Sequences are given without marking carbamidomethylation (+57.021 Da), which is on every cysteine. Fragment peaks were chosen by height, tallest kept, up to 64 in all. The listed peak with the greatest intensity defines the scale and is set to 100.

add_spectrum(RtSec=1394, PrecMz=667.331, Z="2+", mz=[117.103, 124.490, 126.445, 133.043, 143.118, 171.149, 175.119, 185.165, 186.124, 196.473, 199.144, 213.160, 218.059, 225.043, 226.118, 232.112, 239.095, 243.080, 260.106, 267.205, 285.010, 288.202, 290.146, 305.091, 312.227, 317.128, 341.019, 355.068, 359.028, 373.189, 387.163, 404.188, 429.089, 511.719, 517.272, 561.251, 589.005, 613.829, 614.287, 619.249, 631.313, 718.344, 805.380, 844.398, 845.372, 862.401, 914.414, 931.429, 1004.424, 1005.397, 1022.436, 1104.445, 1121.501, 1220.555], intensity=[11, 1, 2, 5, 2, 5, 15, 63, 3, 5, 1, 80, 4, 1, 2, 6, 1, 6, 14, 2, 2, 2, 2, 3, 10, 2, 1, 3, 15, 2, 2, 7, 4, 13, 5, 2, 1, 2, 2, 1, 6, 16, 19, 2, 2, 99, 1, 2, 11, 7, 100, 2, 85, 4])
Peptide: IVVCGSSNLNDR 99%
Molecular formula: C53H92N18O20S; Matched intensity: 89%; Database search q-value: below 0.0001; Measured neutral mass: 1332.647 Da; Residues the ladder does not order: none
Marked peaks: {"133.043": "Imm-C(cam)", "171.149": "int. VV-CO", "175.119": "y1+", "185.165": "a2+", "199.144": "int. VV", "213.160": "b2+", "218.059": "int. CG", "232.112": "int. VC-CO", "260.106": "int. VC", "290.146": "y2+", "305.091": "int. CGS", "312.227": "b3+", "317.128": "int. VCG", "387.163": "y3-NH3+", "404.188": "y3+", "511.719": "y9++", "517.272": "y4+", "561.251": "y10++", "614.287": "y5-NH3+", "631.313": "y5+", "718.344": "y6+", "805.380": "y7+", "844.398": "y8-H2O+", "845.372": "y8-NH3+", "862.401": "y8+", "1004.424": "y9-H2O+", "1005.397": "y9-NH3+", "1022.436": "y9+", "1121.501": "y10+", "1220.555": "y11+"}

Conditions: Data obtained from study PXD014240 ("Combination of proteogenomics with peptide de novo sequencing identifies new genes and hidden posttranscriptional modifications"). The sample originates from Sordaria macrospora. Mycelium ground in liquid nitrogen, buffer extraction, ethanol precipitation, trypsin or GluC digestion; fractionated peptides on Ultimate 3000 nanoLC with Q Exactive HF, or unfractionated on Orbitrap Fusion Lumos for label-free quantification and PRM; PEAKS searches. The sample was digested using trypsin.